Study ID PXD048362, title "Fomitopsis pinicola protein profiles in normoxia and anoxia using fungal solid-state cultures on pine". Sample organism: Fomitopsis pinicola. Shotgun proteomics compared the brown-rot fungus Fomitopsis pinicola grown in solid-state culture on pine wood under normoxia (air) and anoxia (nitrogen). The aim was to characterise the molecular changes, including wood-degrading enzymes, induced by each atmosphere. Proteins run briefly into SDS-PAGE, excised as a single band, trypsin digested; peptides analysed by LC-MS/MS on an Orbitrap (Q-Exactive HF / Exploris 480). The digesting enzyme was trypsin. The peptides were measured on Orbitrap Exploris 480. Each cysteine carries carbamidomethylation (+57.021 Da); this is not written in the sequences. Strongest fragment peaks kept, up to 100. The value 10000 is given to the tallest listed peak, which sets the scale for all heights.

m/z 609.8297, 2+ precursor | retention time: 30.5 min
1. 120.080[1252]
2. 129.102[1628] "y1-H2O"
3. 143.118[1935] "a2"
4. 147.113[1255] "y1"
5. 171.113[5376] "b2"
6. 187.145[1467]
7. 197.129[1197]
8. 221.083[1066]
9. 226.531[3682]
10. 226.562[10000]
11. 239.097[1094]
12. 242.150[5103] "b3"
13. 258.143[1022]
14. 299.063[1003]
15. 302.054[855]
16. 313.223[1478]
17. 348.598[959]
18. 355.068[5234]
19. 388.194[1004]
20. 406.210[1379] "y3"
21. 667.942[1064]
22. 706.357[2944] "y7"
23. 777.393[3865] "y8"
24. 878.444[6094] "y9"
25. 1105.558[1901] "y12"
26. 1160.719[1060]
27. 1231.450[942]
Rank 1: IGAVTAGSGVQMK (99%)
Monoisotopic mass: 1217.6438 Da; Precursor error: +0.9 ppm; Matched intensity: 48%; Source protein: ATP-grasp domain-containing protein (FOMPIDRAFT_50734, S8EG10); Neutral mass: 1217.645 Da; Residues whose order the peaks leave open: G7-V10, Q11-M12